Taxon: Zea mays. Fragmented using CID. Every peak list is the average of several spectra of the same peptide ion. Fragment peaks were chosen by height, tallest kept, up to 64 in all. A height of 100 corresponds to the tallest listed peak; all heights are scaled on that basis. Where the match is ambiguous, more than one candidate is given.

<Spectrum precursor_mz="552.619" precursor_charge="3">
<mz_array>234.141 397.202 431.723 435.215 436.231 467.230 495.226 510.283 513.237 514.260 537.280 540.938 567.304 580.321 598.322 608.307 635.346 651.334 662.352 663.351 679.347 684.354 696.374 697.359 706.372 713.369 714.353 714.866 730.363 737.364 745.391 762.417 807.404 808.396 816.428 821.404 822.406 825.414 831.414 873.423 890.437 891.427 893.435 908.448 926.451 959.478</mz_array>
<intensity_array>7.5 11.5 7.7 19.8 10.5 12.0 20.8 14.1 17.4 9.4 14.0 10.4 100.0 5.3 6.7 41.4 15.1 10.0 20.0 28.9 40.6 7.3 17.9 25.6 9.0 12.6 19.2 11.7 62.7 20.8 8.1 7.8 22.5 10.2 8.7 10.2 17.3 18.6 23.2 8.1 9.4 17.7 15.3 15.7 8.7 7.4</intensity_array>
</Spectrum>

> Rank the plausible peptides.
{"EVFHLAQTYGLYSK": "99%"}

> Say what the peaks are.
y2 (234.141), y3 (397.202), y4 (510.283), y5 (567.304), y6 (730.363), y7 (831.414), y8 (959.478), y12++ (714.353), b4 (513.237), b6 (697.359), b7 (825.414), b8 (926.451), b4-H2O (495.226), b5-H2O (608.307), b6-H2O (679.347), b7-H2O (807.404), b7-NH3 (808.396), b8-H2O (908.448), int(TYGL) (435.215), y12++ M+1 (714.866)